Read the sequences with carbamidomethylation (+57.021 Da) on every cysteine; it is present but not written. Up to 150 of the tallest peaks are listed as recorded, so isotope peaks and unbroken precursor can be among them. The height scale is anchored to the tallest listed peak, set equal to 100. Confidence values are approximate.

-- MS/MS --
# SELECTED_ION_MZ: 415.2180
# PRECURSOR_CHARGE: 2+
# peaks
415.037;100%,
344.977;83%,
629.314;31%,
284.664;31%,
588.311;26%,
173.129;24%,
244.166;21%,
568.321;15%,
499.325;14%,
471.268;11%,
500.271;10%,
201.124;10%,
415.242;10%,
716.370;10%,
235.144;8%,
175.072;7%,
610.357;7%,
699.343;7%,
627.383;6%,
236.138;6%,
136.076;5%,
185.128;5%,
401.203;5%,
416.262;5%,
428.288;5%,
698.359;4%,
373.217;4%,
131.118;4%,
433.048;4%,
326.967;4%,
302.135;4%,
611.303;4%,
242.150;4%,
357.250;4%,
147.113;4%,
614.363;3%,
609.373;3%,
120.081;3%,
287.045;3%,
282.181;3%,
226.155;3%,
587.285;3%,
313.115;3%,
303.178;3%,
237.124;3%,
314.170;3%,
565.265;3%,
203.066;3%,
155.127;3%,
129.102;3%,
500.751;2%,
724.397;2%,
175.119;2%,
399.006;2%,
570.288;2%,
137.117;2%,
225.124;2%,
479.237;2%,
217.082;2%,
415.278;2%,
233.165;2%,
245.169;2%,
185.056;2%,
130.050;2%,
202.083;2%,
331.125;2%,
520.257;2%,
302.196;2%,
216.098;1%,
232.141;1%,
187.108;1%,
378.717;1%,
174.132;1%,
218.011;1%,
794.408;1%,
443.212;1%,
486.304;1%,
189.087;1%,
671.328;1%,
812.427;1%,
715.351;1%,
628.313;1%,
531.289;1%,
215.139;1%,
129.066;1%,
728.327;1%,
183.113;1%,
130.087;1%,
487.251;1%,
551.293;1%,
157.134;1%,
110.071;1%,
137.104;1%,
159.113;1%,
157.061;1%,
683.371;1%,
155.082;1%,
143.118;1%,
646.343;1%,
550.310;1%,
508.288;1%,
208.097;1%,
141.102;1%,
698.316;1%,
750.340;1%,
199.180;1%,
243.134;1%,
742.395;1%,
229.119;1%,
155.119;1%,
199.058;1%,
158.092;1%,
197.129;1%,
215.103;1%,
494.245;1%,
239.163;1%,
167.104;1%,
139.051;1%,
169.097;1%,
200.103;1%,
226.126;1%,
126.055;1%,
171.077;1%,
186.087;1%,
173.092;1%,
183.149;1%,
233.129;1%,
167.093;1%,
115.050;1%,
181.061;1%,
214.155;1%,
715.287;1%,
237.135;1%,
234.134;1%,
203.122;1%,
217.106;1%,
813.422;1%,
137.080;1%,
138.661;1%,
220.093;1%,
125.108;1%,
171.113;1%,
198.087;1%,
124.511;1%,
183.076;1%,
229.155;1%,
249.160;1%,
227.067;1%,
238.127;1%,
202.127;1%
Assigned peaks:
629.31 y5
173.13 a2
500.27 y4
201.12 b2
185.13 y1
401.20 y3
611.30 y5-18
314.17 y2
174.13 a2 isotope
183.11 b2-18
742.40 y6
202.13 b2 isotope
Rank 1: SLEVSER[Label:13C(6)15N(4)] (firm)
Molecular formula: C27[13C]6H58N6[15N]4O14
Intensity explained: 15%
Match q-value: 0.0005
Residues whose order the peaks leave open: none

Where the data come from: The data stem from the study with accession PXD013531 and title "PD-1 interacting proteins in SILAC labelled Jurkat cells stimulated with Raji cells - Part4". Organism of origin: Homo sapiens. Recorded for this sample: strain: Jurkat T cells with heavy-labelled Raji B cells; material: PD-1-OST affinity-purified complexes from cell lysate; extract: Strep-Tactin affinity purification. The protein sample was treated with trypsin for digestion. The mass spectrometer used for acquisition was Orbitrap Fusion Lumos. Multiply charged fragments may be listed at their singly charged m/z, since the data were charge-deconvoluted.